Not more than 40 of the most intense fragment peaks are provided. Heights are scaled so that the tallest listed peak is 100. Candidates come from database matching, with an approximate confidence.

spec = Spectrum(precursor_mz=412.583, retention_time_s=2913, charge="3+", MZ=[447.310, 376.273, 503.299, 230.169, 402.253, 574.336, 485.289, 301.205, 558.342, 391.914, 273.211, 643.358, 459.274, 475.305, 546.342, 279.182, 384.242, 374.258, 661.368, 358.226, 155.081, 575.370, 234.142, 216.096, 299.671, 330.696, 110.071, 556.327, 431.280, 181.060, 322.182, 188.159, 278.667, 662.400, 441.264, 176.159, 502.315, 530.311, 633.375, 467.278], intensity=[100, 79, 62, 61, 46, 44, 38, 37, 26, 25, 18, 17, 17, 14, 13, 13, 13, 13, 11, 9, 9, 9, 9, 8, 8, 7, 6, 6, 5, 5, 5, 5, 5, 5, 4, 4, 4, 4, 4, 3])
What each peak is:
  376.273 y1
  447.310 y2
  575.370 y3
  662.400 y4
  301.205 b1
  402.253 b2
  503.299 b3
  574.336 b4
  661.368 b5
  558.342 y3-NH3
  384.242 b2-H2O
  485.289 b3-H2O
  556.327 b4-H2O
  643.358 b5-H2O
  273.211 a1
  374.258 a2
  475.305 a3
  546.342 a4
  633.375 a5
  216.096 internal SQ
  230.169 tag ion
Candidates, best first:
  [TMT6plex]-ATTASQAK[TMT6plex] (confidence 99%)
Molecular formula: C47[13C]8H96N12[15N]2O17
Theoretical neutral mass: 1234.7287 Da
Explained intensity: 81%
Precursor neutral mass: 1234.727 Da

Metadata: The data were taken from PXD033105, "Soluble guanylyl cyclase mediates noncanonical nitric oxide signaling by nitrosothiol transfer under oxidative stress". The study's record names Mus musculus and Rattus norvegicus. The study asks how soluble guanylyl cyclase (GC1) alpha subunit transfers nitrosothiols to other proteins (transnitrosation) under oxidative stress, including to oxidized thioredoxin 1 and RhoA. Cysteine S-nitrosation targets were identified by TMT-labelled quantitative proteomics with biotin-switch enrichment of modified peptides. The protease here was trypsin. The experiment used Q Exactive HF as its mass spectrometer.